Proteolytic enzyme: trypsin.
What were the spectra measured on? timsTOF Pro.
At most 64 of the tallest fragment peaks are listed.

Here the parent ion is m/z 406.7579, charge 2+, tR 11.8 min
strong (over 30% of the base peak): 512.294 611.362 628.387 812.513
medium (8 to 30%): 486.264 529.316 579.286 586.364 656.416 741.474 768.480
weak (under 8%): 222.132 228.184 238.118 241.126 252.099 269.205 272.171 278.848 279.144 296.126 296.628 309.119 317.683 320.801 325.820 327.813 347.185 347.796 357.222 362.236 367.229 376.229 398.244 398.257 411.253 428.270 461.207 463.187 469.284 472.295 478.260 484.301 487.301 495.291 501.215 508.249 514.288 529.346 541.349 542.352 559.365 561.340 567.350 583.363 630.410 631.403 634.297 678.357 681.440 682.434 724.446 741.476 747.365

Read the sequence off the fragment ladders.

Precursor (2+) at m/z 406.7579: neutral mass 811.501 Da.

The y series is read from the C-terminus and starts from water plus a proton (19.018):
y2 272.171: +253.153 = maybe P + R; order not shown
y3 428.270: +156.099 = R
y4 529.316: +101.046 = T
y5 628.387: +99.071 = V
y6 741.474: +113.087 = L/I
From the last y ion to the intact peptide (MH+): 71.03 = A

The steps fix ALVTR(253.153 Da), where a mass stands for residues that they leave open. Mass does not tell L from I, so L stands for either.

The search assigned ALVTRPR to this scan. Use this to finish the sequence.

253.153 Da is PR, whose residues add up to 253.154.
The whole peptide comes to 811.503 Da, against 811.501 measured.

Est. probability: 0.98
Explained peaks: 812.513 = precursor; 611.362 = y5-NH3; 512.294 = y4-NH3; 628.387 = y5; 741.474 = y6; 529.316 = y4; 724.446 = y6-NH3; 272.171 = y2; 357.222 = internal-VTR; 411.253 = y3-NH3; 398.244 = precursor-NH3++; 362.236 = y6-H2O++; 367.229 = b4-H2O; 541.349 = b5; 428.270 = y3